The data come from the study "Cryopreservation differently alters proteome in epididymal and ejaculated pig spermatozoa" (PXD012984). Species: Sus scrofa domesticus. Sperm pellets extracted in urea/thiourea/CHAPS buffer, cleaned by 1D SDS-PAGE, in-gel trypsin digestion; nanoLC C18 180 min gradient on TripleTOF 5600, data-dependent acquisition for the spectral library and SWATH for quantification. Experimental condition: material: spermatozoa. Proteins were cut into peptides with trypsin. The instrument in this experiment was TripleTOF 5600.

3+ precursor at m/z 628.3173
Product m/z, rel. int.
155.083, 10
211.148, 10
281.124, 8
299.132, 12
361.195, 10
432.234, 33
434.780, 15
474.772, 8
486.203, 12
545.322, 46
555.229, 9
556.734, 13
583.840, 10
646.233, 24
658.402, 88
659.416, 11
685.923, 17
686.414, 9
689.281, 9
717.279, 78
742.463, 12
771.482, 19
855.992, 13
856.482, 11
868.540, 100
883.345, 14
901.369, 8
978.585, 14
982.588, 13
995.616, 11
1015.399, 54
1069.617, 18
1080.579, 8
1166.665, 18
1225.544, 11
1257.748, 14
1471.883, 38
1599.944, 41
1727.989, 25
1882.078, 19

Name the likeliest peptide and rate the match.
HQGYC[Carbamidomethyl]APSNPLLLAWR
Match confidence: 0.99

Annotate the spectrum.
361.195: y2+
432.234: y3+
545.322: y4+
658.402: y5+
771.482: y6+
868.540: y7+
434.780: y7++
982.588: y8+
1069.617: y9+
1166.665: y10+
583.840: y10++
486.203: b4+
646.233: b5+
717.279: b6+
901.369: b8+
1015.399: b9+
556.734: b10++
1225.544: b11+
883.345: b8-H2O+
689.281: a6+

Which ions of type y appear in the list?
y2, y3, y4, y5, y6, y7, y8, y9 and y10.

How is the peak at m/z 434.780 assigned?
At m/z 434.780: y7++, corresponding to the last 7 residues (PLLLAWR), charge 2+.